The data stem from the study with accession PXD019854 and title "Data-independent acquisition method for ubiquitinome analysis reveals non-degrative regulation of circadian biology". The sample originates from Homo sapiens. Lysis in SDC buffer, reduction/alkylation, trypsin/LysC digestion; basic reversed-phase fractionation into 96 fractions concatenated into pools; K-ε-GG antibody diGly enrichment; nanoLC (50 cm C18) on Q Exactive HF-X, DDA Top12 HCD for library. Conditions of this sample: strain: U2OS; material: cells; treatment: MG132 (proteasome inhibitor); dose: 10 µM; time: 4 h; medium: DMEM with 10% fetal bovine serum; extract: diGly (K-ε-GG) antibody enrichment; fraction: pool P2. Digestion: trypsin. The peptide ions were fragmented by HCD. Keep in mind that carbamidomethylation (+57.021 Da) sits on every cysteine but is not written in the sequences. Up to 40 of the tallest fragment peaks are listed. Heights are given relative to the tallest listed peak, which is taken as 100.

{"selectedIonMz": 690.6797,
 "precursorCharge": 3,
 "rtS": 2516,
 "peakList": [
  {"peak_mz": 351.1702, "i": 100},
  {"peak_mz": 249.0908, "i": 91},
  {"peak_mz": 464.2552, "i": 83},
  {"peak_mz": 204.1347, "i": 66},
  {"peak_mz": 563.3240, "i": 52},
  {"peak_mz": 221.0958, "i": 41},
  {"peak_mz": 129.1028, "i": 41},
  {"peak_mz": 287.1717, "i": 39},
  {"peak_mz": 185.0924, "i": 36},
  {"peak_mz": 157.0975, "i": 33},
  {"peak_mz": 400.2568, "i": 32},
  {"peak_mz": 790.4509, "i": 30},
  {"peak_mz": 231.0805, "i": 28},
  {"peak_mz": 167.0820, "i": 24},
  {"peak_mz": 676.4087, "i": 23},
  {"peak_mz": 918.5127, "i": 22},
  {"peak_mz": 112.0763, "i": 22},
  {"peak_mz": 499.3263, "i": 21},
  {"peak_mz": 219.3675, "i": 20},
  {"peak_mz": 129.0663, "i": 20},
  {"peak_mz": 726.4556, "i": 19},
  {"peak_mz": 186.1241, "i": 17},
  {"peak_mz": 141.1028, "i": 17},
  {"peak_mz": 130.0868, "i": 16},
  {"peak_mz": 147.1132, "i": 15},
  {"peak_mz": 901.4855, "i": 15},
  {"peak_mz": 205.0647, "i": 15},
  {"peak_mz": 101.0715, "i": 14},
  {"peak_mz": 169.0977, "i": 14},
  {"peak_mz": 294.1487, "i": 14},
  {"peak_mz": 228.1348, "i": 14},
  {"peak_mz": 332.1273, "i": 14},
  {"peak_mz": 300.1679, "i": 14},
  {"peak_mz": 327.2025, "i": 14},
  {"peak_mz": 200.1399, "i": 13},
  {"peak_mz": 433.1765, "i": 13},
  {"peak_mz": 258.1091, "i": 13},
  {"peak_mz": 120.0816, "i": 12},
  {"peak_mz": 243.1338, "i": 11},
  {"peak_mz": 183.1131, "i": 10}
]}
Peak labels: y(3) (351.1702), b(2) (249.0908), y(4) (464.2552), y(2) (204.1347), y(5) (563.3240), a(2) (221.0958), y(1)-H2O (129.1028), y(3)-CH4SO (287.1717), b(2)-CH4SO (185.0924), y(4)-CH4SO (400.2568), y(7) (790.4509), b(2)-H2O (231.0805), y(6) (676.4087), y(8) (918.5127), y(5)-CH4SO (499.3263), y(7)-CH4SO (726.4556), y(2)-H2O (186.1241), y(1)-NH3 (130.0868), y(1) (147.1132), y(8)-NH3 (901.4855), internal-M[Oxidation]G (205.0647), immonium Q (101.0715), internal-NL (228.1348), b(3)-H2O (332.1273), internal-GK[GG] (300.1679), internal-NLV (327.2025), internal-NL-CO (200.1399), b(4)-H2O (433.1765)
Sequence: M[Oxidation]TTTSSVEGK[GG]QNLVIM[Oxidation]GK
How sure: 0.99
Alternative assignments: -
Mods: oxidation on M1, a diglycine remnant of ubiquitin on K10 and oxidation on M16 | Calculated monoisotopic mass: 2069.0133 Da | Precursor mass error: +1.9 ppm | Share of listed intensity explained: 81% | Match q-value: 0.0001 | Source protein: Dihydrofolate reductase (DHFR, P00374) | Protein positions: 38-55